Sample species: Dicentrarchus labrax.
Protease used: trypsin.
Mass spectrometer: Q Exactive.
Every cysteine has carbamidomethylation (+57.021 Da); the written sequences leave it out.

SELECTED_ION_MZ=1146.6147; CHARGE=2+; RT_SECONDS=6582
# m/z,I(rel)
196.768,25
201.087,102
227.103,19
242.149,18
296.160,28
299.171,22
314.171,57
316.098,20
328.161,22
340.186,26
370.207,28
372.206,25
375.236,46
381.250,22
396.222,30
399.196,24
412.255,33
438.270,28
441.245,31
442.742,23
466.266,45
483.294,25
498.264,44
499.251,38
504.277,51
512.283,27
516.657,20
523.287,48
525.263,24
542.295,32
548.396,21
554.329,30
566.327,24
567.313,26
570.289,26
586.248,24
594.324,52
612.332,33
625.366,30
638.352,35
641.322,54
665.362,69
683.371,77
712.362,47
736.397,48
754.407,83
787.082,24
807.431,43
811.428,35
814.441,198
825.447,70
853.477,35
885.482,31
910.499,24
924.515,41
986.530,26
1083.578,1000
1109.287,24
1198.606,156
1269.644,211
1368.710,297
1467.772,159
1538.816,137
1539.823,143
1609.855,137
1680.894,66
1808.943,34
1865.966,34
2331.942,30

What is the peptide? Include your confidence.
EALLGGAAAAVVADPTAPNVEVTR
Confidence in the match: very strong

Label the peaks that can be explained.
- 201.087: b(2)
- 242.149: internal AAV
- 296.160: b(3)-H2O
- 299.171: internal LGGA
- 314.171: b(3)
- 375.236: y(3)
- 466.266: b(5)-H2O
- 504.277: y(4)
- 523.287: b(6)-H2O
- 594.324: b(7)-H2O
- 612.332: b(7)
- 665.362: b(8)-H2O
- 683.371: b(8)
- 736.397: b(9)-H2O
- 754.407: b(9)
- 807.431: b(10)-H2O
- 814.441: y(7)
- 825.447: b(10)
- 885.482: y(8)
- 924.515: b(11)
- 986.530: y(9)
- 1083.578: y(10)
- 1198.606: y(11)
- 1269.644: y(12)
- 1368.710: y(13)
- 1467.772: y(14)
- 1538.816: y(15)
- 1539.823: y(15) 13C
- 1609.855: y(16)
- 1680.894: y(17)
- 1808.943: y(19)
- 1865.966: y(20)